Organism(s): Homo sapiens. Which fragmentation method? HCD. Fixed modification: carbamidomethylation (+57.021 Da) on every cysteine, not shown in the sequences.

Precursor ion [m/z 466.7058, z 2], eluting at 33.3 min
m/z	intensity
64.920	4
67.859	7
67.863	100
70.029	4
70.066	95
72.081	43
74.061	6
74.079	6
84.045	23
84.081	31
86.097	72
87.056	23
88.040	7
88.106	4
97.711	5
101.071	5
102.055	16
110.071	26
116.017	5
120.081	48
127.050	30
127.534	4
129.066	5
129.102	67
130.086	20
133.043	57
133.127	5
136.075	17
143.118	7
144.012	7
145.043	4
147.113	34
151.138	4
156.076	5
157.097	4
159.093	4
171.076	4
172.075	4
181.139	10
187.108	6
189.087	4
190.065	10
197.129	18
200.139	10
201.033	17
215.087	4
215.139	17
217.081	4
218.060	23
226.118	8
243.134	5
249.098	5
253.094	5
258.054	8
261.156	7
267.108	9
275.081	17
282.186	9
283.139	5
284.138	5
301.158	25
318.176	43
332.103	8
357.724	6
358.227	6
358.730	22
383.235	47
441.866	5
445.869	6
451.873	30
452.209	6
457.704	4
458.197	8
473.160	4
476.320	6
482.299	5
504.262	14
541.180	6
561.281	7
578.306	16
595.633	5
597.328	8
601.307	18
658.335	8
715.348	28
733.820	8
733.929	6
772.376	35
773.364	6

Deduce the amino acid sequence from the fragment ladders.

Precursor m/z = 466.7058, charge = 2+, neutral mass = 931.397 Da.

Beginning at water plus a proton (19.018), read the y ions from the C-terminus:
y1 147.113: +128.095 = K
y2 261.156: +114.043 = N
y3 318.176: +57.020 = G
y4 504.262: +186.086 = W
y5 601.307: +97.045 = P
y6 658.335: +57.028 = G
y7 715.348: +57.013 = G
y8 772.376: +57.028 = G
Taking the last y ion from MH+ leaves 160.03 = C(+57.02)

Reading the b ions from the N-terminus, with a proton (1.007) as the start:
b2 218.060: +217.053 = a gap, perhaps C(+57.02) + G
b3 275.081: +57.021 = G
b4 332.103: +57.022 = G

The spectrum matches CGGGPWGNK, whose calculated mass is 931.397 Da.

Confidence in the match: firm, 99%
Fragment assignments: y1 at 147.113 | y2 at 261.156 | y3 at 318.176 | y4 at 504.262 | y5 at 601.307 | y5++ at 301.158 | y6 at 658.335 | y7 at 715.348 | y8 at 772.376 | b2 at 218.060 | b3 at 275.081 | b4 at 332.103 | y1-H2O at 129.102 | y1-NH3 at 130.086 | a1 at 133.043 | a2 at 190.065 | parent-H2O++ at 457.704 | parent-NH3++ at 458.197 | imm. P at 70.066 | imm. K-NH3 at 84.081 | imm. N at 87.056 | imm. W at 159.093